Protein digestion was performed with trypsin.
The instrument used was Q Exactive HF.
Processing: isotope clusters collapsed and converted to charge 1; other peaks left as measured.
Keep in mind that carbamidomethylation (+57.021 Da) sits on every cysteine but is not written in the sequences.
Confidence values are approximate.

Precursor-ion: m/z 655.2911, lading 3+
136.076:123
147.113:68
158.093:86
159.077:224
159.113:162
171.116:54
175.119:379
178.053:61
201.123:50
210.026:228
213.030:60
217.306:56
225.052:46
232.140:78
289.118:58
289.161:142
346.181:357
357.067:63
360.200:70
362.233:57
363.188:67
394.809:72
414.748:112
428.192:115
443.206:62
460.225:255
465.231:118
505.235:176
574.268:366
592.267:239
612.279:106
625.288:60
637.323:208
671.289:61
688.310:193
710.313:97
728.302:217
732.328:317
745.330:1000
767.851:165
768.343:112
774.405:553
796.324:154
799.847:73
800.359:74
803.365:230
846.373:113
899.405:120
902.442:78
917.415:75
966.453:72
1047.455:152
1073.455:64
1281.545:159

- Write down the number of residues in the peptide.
  It has 20 residues.

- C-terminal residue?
  R (arginine).

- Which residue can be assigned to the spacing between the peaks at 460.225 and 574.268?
  The step is 114.043; asparagine (N) has residue mass 114.043 and matches it.

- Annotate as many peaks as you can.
  y8 745.330; y1 175.119; y6 574.268; y4 346.181; y5 460.225; b2 159.077; y8-17 728.302; y7 688.310; y13 1281.545; y11 1047.455; y3 289.161; b9-18 899.405; y17^2+ 846.373; y1-17 158.093; y2 232.140; b9 917.415; b11-18 1073.455; y7-17 671.289

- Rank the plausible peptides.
  ASNSSVHSFSSQGNNNGGGR (confidence 99%)

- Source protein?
  Protein SSD1 (SSD1, P24276, Saccharomyces cerevisiae), residues 318 to 337.

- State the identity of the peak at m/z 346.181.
  Identity of m/z 346.181: y4 - the last 4 residues (GGGR), charge 1+.

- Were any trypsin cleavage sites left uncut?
  Missed sites: 0.